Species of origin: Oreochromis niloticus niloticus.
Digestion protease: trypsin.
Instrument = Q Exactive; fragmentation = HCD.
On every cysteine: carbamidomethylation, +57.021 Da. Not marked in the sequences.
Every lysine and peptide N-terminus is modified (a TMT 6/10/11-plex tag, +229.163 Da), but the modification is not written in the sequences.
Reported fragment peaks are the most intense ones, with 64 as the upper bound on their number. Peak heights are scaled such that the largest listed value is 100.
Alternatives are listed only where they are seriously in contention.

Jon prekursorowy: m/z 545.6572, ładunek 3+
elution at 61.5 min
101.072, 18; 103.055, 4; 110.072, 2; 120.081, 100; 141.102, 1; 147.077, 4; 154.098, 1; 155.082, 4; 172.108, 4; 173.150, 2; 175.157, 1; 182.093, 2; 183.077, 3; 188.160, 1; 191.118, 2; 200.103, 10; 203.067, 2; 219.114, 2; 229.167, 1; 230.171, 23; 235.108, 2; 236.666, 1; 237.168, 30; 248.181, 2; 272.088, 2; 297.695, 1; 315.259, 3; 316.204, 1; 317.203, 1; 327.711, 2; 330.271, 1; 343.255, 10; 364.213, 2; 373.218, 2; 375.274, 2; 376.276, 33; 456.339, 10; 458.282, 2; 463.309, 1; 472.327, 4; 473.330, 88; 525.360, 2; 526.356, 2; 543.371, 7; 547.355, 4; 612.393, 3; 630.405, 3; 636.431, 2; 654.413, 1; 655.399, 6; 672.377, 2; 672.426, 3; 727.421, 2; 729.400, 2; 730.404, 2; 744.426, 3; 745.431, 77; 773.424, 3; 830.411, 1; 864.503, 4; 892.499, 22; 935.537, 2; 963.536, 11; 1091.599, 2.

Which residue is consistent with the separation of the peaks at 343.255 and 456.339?
The residue matching the gap of 113.084 is leucine or isoleucine (L/I), residue mass 113.084.

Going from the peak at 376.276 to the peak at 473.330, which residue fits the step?
Subtraction gives 97.054, which matches the residue mass of proline (P) (97.053).

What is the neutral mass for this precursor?
The expression (m/z − 1.00728) × 3 evaluates to 1633.950 Da.

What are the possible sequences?
1. LLSSDFAQAPK (high)

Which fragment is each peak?
101.072 -> imm(Q), 120.081 -> imm(F), 172.108 -> internal AQ-CO, 191.118 -> internal FA-CO, 200.103 -> internal AQ, 203.067 -> internal SD, 219.114 -> internal FA, 230.171 -> whole tag, 237.168 -> y2 2+, 315.259 -> a1, 343.255 -> b1, 376.276 -> y1, 456.339 -> b2, 473.330 -> y2, 525.360 -> b3-H2O, 526.356 -> y3-H2O, 543.371 -> b3, 612.393 -> b4-H2O, 630.405 -> b4, 654.413 -> y4-H2O, 655.399 -> y4-NH3, 672.426 -> y4, 727.421 -> b5-H2O, 745.431 -> b5, 864.503 -> a6, 892.499 -> b6, 935.537 -> a7, 963.536 -> b7, 1091.599 -> b8

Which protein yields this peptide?
Thioredoxin-like 1 (TXNL1, I3K4F5), residues 182 to 192.

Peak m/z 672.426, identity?
m/z 672.426 represents y4, namely the last 4 residues (QAPK), charge 1+.

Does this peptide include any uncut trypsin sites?
Zero.